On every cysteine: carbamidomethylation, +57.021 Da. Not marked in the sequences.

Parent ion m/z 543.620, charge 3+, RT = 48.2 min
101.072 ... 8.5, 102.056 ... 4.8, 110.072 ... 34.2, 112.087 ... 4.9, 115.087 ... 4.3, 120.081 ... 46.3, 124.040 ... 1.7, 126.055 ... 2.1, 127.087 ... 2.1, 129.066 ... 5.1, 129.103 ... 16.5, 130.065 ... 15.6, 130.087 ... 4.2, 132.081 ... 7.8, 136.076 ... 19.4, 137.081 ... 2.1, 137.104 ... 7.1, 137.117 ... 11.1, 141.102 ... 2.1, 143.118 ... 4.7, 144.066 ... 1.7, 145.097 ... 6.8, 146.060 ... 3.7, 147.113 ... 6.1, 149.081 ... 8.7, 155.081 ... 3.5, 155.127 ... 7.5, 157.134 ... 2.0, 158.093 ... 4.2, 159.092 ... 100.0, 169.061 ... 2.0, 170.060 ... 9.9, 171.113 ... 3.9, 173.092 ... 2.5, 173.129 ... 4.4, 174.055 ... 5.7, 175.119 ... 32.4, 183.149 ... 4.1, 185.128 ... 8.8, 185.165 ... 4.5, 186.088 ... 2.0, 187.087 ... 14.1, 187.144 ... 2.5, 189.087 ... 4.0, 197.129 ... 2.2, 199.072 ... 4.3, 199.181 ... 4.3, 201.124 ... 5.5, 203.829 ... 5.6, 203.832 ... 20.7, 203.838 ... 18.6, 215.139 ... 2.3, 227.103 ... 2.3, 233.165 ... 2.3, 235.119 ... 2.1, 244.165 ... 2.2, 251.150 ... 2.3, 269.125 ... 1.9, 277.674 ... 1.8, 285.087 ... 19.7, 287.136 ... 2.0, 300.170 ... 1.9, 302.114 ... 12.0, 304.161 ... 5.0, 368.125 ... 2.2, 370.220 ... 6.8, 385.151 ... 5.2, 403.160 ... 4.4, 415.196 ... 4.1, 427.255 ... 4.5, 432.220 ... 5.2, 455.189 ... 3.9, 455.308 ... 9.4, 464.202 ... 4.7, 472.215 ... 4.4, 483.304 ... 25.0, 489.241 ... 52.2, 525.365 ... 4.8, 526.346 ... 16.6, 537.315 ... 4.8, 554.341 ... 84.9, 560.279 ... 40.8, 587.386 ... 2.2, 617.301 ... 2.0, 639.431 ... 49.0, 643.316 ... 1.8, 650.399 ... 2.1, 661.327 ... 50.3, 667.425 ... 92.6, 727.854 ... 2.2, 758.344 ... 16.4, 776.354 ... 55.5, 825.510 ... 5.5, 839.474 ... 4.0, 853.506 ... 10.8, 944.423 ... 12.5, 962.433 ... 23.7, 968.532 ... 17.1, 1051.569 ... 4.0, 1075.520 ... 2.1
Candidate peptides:
1) RVNLAIWDTAGQER [strong]
Modifications: none
Formula: C70H113N23O22
Intensity explained: 72%
Bond coverage: 11 of 13
Precursor neutral mass: 1627.838 Da
Order taken from the database: R1-N3
Identified fragments:
175.119 → y1+
304.161 → y2+
432.220 → y3+
489.241 → y4+
560.279 → y5+
661.327 → y6+
776.354 → y7+
962.433 → y8+
1075.520 → y9+
370.220 → b3+
483.304 → b4+
554.341 → b5+
277.674 → b5++
667.425 → b6+
853.506 → b7+
427.255 → b7++
968.532 → b8+
158.093 → y1-NH3+
287.136 → y2-NH3+
415.196 → y3-NH3+
472.215 → y4-NH3+
643.316 → y6-H2O+
758.344 → y7-H2O+
944.423 → y8-H2O+
120.081 → b2-NH3++
537.315 → b5-NH3+
650.399 → b6-NH3+
1051.569 → b9-H2O+
455.308 → a4+
526.346 → a5+
639.431 → a6+
825.510 → a7+
129.066 → internal-AG
145.097 → internal-TA-CO
155.081 → internal-TA-H2O
157.134 → internal-LA-CO
173.092 → internal-TA
185.128 → internal-LA
186.088 → internal-GQ
300.170 → internal-IW
302.114 → internal-WD
385.151 → internal-WDT-H2O
403.160 → internal-WDT
101.072 → immonium Q
102.056 → immonium E
112.087 → immonium R-NH3
159.092 → immonium W

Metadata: In terms of species, the sample is from Homo sapiens. Protease used: trypsin. Tandem mass spectra were obtained by HCD.